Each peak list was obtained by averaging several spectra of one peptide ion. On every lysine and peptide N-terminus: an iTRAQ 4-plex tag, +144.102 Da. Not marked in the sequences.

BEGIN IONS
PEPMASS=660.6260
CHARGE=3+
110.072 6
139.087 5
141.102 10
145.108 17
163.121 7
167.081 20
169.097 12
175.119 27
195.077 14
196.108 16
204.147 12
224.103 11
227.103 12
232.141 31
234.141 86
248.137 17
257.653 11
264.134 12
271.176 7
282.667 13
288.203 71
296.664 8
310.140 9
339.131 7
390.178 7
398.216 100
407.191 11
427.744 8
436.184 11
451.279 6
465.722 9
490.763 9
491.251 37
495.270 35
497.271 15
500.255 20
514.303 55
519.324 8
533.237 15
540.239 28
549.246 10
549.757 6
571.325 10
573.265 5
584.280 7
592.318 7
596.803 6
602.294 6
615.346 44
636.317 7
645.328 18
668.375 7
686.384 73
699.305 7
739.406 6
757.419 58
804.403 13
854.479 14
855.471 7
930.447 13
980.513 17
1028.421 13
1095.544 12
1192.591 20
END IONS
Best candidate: SPS[Phospho]PPPDGS[Phospho]PAATPEIR
Certainty: 98%
Next best: none close
Matched intensity: 64%; Bond coverage: 8 of 16; Species: Mus musculus
Assigned peaks: internal PA-CO 141.102; cleaved tag 145.108; internal PA 169.097; y1 175.119; a1 204.147; internal PE 227.103; b1 232.141; y4(2+) 257.653; y2-NH3 271.176; y2 288.203; internal PPD 310.140; b3-H3PO4 398.216; internal PPPD 407.191; y8(2+) 427.744; y10-H3PO4(2+) 490.763; b4-H3PO4 495.270; y4-NH3 497.271; y4 514.303; b5-H3PO4 592.318; y12-H3PO4(2+) 596.803; y5 615.346; y13-H3PO4(2+) 645.328; y6-H2O 668.375; y6 686.384; y7-H2O 739.406; y7 757.419; b7-H3PO4 804.403; y8 854.479; y8 M+1 855.471; y10-H3PO4 980.513; b9-H3PO4 1028.421; y11-H3PO4 1095.544; y12-H3PO4 1192.591

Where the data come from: The analysed material came from Mus musculus. The fragments were produced by HCD.